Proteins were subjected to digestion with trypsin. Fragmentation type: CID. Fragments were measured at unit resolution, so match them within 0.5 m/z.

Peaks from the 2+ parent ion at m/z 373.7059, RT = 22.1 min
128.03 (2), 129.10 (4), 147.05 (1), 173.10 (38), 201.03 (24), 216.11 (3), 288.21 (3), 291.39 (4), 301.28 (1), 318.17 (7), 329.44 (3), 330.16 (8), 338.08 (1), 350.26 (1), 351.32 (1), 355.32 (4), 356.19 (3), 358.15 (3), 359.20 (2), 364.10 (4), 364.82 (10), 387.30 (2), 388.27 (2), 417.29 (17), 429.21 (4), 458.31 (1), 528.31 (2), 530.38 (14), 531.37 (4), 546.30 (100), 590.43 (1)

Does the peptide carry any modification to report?
Negative.

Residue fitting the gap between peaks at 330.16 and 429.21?
The residue mass of valine (V) is 99.07, which matches the gap of 99.05.

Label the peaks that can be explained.
318.17 = y3 +GNK, 417.29 = y4 +V, 546.30 = y5 +E, 201.03 = b2 +SI, 330.16 = b3 +E, 429.21 = b4 +V, 129.10 = y1-H2O, 528.31 = y5-H2O, 173.10 = a2, 364.82 = precursor-H2O 2+

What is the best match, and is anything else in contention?
SIEVGNK - confident